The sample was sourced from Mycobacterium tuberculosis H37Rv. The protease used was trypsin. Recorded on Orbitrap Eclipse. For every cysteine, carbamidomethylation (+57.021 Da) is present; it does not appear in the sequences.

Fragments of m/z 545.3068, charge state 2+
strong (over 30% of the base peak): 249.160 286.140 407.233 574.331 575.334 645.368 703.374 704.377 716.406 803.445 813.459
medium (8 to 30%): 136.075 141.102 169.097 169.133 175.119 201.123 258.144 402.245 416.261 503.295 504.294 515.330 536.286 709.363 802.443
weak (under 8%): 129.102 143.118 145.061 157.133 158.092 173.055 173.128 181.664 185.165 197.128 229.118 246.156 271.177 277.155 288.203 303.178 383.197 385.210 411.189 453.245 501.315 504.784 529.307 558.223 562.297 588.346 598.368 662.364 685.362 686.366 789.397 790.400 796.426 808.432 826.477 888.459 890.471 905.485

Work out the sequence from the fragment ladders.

The uncharged mass of the precursor at m/z 545.3068 (2+) is 1088.599 Da.

y fragments, read from the C-terminus, starting with one water and one proton (19.018):
y1 175.119: +156.101 = R
y2 288.203: +113.084 = L/I
y4 501.315: +213.112 = tentatively G + R, or N + V, order unknown
y5 588.346: +87.031 = S
y6 645.368: +57.022 = G
y7 716.406: +71.038 = A
y8 813.459: +97.053 = P
Final y -> MH+: 276.15 = tentatively L/I + Y, order unknown

Result: [gap 276.15]PAGS[gap 213.112]LR, incomplete where a mass is shown. Each L may be isoleucine.

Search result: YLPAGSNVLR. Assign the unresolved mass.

YL accounts for the 276.15 gap (calc. 276.147).
NV accounts for the 213.112 gap (calc. 213.111).
Total: 1088.598 Da calculated, 1088.599 Da from the precursor.

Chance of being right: 99%
Ion assignments:
y8	813.46
y7	716.41
y8++	407.23
y6	645.37
a2	249.16
immonium Y	136.08
y1	175.12
b2	277.16
y5	588.35
y2-NH3	271.18
y4	501.32
y8-NH3	796.43
y2	288.20
y1-NH3	158.09